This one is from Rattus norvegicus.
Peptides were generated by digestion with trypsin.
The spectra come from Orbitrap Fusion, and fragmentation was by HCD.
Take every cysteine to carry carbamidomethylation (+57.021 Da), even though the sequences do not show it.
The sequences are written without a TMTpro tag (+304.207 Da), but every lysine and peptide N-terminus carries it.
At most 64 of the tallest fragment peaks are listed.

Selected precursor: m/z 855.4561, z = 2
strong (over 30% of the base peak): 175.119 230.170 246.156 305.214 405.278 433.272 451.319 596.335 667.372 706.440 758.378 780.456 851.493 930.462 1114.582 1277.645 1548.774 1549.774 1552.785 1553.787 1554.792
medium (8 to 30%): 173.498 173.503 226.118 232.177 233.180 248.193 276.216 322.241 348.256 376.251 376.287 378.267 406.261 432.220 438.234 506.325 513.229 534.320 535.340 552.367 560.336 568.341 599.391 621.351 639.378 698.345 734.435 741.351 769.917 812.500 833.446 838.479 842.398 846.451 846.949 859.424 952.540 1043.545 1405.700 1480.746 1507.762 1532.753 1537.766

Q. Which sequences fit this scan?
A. QYALATPGATGEAR [very strong]

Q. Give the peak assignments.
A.
y1	175.119
y2	246.156
y4	432.220
y8	758.378
y9	859.424
y10	930.462
y11	1043.545
y12	1114.582
y13	1277.645
b1	433.272
b2	596.335
b3	667.372
b4	780.456
b5	851.493
b6	952.540
y8-NH3	741.351
y9-NH3	842.398
a1	405.278
a2	568.341
a3	639.378
precursor-H2O 2+	846.451
precursor-NH3 2+	846.949
int(PGA)	226.118
int(PGATGE)	513.229
cleaved tag	305.214

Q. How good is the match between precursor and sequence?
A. Since the calculated m/z is 855.4607, the error works out to -5.4 ppm.

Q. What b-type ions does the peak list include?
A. b1, b2, b3, b4, b5 and b6.

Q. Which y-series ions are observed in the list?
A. y1, y2, y4, y8, y9, y10, y11, y12 and y13.

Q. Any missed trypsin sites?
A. Missed sites: 0.